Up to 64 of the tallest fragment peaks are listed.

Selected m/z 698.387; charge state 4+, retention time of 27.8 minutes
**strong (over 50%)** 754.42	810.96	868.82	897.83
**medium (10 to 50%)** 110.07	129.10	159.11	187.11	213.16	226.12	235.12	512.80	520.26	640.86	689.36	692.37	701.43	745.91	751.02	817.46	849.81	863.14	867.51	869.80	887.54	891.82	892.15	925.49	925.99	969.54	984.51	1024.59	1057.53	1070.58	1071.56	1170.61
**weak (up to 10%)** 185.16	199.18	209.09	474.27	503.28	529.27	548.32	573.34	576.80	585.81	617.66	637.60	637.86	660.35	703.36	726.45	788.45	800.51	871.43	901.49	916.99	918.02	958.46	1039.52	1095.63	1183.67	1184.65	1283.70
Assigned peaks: y4 (474.27), y5 +V (573.34), y6 +K (701.43), y7 +V (800.51), y8 +S (887.54), y9 +H (1024.59), y9 2+ (512.80), y10 +A (1095.63), y10 2+ (548.32), y12 2+ +GQ (640.86), y14 2+ +IN (754.42), y14 3+ (503.28), y15 2+ +I (810.96), y16 2+ +I (867.51), y17 2+ +T (918.02), y22 3+ (788.45), y23 3+ +S (817.46), y24 3+ +P (849.81), y24 4+ (637.60), y25 3+ +G (868.82), y26 3+ +S (897.83), b2 +VS (187.11), b11 (1057.53), b11 2+ (529.27), b12 +I (1170.61), b12 2+ (585.81), b13 +I (1283.70), y13-NH3 2+ (689.36), y14-NH3 2+ (745.91), b3-H2O (226.12), b11-H2O (1039.52), b11-H2O 2+ (520.26), b12-H2O 2+ (576.80), a2 (159.11), immonium H (110.07), y24 4+ M+1 (637.86)
Leading candidate: VSGPSGSRDLTIIINGQAHSVKVERIG [secure, 99%]
Molecular formula: C119H204N38O39 | Matched intensity: 68% | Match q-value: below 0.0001 | Source protein: Methylmalonyl-CoA carboxytransferase (Amuc_2034, B2UP73) | Residues: 481-507 | Taxon: Akkermansia muciniphila | Measured neutral mass: 2789.519 Da | Stretches of unproven order: G6-L10, I14-N15, G16-Q17, E24-G27

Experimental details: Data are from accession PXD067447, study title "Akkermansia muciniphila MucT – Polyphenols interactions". The specimen is from Akkermansia muciniphila ATCC BAA-835. The sample: strain: MucT (ATCC BAA-835); material: cells; medium: basal medium; treatment: vehicle control; time: 21 h. Proteins were subjected to digestion with trypsin. How were the spectra acquired? On Orbitrap Exploris 480, using HCD.